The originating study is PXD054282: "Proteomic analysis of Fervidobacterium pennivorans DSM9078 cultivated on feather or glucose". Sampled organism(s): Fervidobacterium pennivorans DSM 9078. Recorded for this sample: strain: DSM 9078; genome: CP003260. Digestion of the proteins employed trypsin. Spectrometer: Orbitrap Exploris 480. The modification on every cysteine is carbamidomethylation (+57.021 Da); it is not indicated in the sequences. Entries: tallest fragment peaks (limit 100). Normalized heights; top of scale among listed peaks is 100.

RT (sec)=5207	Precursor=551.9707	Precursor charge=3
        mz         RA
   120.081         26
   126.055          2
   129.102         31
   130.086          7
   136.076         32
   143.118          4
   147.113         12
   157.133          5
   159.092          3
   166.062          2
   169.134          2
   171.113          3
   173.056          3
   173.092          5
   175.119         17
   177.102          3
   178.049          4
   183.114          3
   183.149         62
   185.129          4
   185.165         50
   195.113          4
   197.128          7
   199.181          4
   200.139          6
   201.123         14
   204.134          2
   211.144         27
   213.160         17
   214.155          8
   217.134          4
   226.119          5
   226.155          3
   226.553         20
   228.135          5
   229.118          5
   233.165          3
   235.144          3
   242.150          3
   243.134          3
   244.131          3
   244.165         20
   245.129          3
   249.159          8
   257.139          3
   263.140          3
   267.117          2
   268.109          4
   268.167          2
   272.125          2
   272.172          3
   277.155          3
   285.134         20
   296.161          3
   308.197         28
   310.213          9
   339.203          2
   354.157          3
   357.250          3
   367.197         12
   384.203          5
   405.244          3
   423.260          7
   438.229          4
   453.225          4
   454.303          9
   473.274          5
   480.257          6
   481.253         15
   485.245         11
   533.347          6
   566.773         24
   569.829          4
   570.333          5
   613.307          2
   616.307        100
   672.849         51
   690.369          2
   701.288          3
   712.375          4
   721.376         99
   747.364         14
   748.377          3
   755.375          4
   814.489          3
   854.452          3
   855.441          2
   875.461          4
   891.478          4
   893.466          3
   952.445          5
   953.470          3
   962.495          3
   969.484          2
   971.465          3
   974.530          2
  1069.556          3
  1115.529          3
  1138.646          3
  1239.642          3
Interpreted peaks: 175.119 (y1+ +R) | 480.257 (y4+ +ASF) | 969.484 (y9+) | 485.245 (y9++) | 566.773 (y10++ +Y) | 616.307 (y11++ +V) | 672.849 (y12++ +I) | 721.376 (y13++ +P) | 481.253 (y13+++) | 213.160 (b2+ +IV) | 310.213 (b3+ +P) | 952.445 (y9-NH3+) | 712.375 (y13-H2O++) | 185.165 (a2+) | 143.118 (int. IG-CO) | 169.134 (int. VP-CO) | 171.113 (int. IG) | 183.149 (int. PI-CO) | 197.128 (int. VP) | 211.144 (int. PI) | 235.144 (int. VY-CO) | 242.150 (int. IGA) | 263.140 (int. VY) | 268.167 (int. PIG) | 339.203 (int. PIGA) | 473.274 (int. PIVY) | 120.081 (imm F) | 136.076 (imm Y)
Putative peptide: IVPIVYPIGAEASFR with a sodium ion in place of a proton (+21.982 Da); the site is not settled - high, 90%
Protein: Elongation factor G (Ferpe_0029, H9U9J8)
Position in protein: 148-162
Observed mass: 1652.890 Da